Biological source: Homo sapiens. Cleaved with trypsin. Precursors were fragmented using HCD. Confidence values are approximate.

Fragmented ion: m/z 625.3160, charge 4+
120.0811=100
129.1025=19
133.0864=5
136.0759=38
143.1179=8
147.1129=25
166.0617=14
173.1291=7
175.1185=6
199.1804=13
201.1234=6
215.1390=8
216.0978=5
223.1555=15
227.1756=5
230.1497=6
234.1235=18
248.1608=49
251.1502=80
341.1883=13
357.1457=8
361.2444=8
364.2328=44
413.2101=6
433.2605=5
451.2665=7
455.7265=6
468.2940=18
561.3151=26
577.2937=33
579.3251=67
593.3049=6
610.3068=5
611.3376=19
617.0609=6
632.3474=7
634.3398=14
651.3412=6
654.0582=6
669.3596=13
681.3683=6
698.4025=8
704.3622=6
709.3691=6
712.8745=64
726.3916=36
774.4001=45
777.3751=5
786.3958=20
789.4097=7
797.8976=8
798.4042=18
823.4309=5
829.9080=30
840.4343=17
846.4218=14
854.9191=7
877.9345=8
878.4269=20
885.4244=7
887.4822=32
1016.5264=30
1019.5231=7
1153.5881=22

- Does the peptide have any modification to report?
  Yes - oxidation on M9.

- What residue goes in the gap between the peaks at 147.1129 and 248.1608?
  That is a gap of 101.0479, so it matches threonine (T) (residue mass 101.0477).

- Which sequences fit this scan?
  LHLSQFNSM(ox)SALHEIYSYITK, 0.99

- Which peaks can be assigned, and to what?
  imm F at 120.0811 | b2 at 251.1502 | b5 at 579.3251 | y12++ at 712.8745 | y2 at 248.1608 | y6 at 774.4001 | b3 at 364.2328 | imm Y at 136.0759 | b6 at 726.3916 | y9++ at 577.2937 | y7 at 887.4822 | y14++ at 829.9080 | y8 at 1016.5264 | b5-H2O at 561.3151 | y1 at 147.1129 | y9 at 1153.5881 | y13++ at 786.3958 | y15-NH3++ at 878.4269 | y5 at 611.3376 | y1-H2O at 129.1025 | b7 at 840.4343 | a2 at 223.1555 | y11++ at 669.3596 | y3 at 361.2444 | a6 at 698.4025 | y15-H2O++ at 877.9345 | int IT at 215.1390 | int LS-CO at 173.1291 | b4 at 451.2665 | y2-H2O at 230.1497 | b8-NH3++ at 455.7265 | int LS at 201.1234 | y12-NH3++ at 704.3622 | b6-NH3 at 709.3691 | int SQ at 216.0978 | b4-H2O at 433.2605

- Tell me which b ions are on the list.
  b2, b3, b4, b5, b6 and b7.

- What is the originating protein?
  Plexin-A1 (PLXNA1, Q9UIW2), residues 1841 to 1861.

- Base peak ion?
  It is imm F at m/z 120.0811: the immonium ion of phenylalanine.